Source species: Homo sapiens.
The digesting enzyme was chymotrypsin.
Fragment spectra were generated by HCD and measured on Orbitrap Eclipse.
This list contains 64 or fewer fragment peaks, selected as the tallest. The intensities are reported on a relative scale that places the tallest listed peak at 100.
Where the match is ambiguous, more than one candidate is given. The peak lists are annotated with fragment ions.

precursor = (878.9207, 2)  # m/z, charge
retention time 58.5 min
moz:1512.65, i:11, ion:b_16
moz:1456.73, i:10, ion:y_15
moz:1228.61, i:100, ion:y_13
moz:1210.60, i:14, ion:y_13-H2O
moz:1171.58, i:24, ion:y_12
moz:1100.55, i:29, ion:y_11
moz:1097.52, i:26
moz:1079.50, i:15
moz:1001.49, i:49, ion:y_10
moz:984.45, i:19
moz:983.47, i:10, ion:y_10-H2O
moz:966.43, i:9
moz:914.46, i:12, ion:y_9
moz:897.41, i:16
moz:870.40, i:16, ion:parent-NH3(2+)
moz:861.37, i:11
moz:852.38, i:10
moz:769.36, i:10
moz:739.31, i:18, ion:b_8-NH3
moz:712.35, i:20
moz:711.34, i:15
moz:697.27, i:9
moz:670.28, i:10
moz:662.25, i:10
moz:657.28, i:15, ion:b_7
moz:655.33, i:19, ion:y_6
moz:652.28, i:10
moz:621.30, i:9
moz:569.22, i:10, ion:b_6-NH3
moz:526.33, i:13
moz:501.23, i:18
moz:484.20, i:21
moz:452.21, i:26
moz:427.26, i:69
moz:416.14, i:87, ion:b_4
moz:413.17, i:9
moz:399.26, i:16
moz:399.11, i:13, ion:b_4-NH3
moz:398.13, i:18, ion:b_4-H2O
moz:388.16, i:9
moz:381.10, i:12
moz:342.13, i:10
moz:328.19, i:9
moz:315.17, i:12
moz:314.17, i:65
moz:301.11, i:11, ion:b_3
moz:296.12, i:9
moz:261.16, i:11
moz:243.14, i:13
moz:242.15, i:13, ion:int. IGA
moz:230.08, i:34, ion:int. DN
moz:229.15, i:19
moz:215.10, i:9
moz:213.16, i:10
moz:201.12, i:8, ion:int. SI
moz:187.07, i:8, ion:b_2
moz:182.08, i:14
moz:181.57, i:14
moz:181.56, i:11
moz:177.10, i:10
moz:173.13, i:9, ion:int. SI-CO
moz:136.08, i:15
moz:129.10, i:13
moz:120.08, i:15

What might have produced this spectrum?
#1 ADNDIGAVSTTGHGESIL | 0.99